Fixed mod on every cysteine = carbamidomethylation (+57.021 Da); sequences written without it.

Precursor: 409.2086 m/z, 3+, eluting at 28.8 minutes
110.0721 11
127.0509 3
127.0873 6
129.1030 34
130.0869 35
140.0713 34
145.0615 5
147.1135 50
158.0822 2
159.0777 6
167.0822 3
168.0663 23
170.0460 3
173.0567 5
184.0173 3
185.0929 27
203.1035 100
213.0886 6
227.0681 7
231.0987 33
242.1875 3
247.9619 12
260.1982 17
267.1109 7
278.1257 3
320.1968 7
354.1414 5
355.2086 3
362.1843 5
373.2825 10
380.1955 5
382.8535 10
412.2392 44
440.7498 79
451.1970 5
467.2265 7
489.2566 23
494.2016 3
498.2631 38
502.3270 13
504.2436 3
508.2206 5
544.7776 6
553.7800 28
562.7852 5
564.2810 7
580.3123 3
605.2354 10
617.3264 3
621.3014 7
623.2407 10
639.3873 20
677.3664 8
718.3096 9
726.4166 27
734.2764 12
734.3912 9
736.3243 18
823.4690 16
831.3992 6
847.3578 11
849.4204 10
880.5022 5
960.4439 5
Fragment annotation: 147.1135 -> y1 | 260.1982 -> y2 | 373.2825 -> y3 | 502.3270 -> y4 | 639.3873 -> y5 | 320.1968 -> y5(2+) | 726.4166 -> y6 | 823.4690 -> y7 | 412.2392 -> y7(2+) | 440.7498 -> y8(2+) | 498.2631 -> y9(2+) | 562.7852 -> y10(2+) | 231.0987 -> b2 | 129.1030 -> y1-H2O | 130.0869 -> y1-NH3 | 242.1875 -> y2-H2O | 489.2566 -> y9-H2O(2+) | 553.7800 -> y10-H2O(2+) | 213.0886 -> b2-H2O | 203.1035 -> a2 | 145.0615 -> int. N[Deamidated]G-CO | 167.0822 -> int. PS-H2O | 173.0567 -> int. N[Deamidated]G | 185.0929 -> int. PS | 267.1109 -> int. HE | 354.1414 -> int. SHE | 362.1843 -> int. HEL-H2O | 380.1955 -> int. HEL | 451.1970 -> int. PSHE | 467.2265 -> int. SHEL | 564.2810 -> int. PSHEL | 677.3664 -> int. PSHELL | 110.0721 -> immonium H
Proposed peptide: TEN[Deamidated]GPSHELLK
ID confidence: confident
Error: +4.3 ppm
Backbone bonds with an ion: 10 of 10
Protein match: Serine/threonine-protein phosphatase 2A regulatory subunit B'' subunit alpha (PPP2R3A, Q06190)
Protein positions: 433-443
Protein's organism: Homo sapiens
Neutral mass: 1224.604 Da
Order not fixed by the main ion series: none

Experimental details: The sample derives from Homo sapiens. Peptides were produced with trypsin as the protease. The experiment used HCD for fragmentation.